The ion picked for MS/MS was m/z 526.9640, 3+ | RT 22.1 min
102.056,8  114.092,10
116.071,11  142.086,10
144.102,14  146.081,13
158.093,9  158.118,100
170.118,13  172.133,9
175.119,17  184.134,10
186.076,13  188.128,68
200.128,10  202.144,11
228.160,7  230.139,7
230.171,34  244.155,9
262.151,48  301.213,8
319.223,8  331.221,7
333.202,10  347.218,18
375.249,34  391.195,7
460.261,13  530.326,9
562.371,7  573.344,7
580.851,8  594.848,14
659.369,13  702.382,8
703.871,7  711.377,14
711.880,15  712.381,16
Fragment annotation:
262.151  y2
230.171  intact tag
175.119  y1
594.848  b6^2
659.369  b7^2
460.261  b2
530.326  b5^2
158.093  y1-NH3
102.056  imm(E)
702.382  b4
573.344  b3
331.221  b1
391.195  y3
Potential peptides:
#1 [+229.1629]-TELEK[+229.1629]EESR (confidence 99%)
Modifications: a TMT 6/10/11-plex tag on the N-terminus and a TMT 6/10/11-plex tag on K5 | Chemical formula: C61[13C]8H117N15[15N]2O24 | Calculated mass: 1577.8666 Da | Mass error: +2.2 ppm | Bond coverage: 8 of 8 | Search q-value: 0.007 | Source protein: Troponin I, fast skeletal muscle (Tnni2, P13412) | Residues: 28-36 | Organism: Mus musculus | Residues the ladder does not order: none

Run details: Taxon: Mus musculus. Conditions of this sample: strain: C57BL/6 background; material: tibialis anterior muscle; health: mixed: healthy and Duchenne muscular dystrophy models; time: 16 weeks of age; multiplexed genotypes: wild type, mdx, mdx52 (3 mice each); fraction: IEF fraction 48. Protease for the digest: trypsin. Acquisition details: instrument Q Exactive, fragmentation HCD.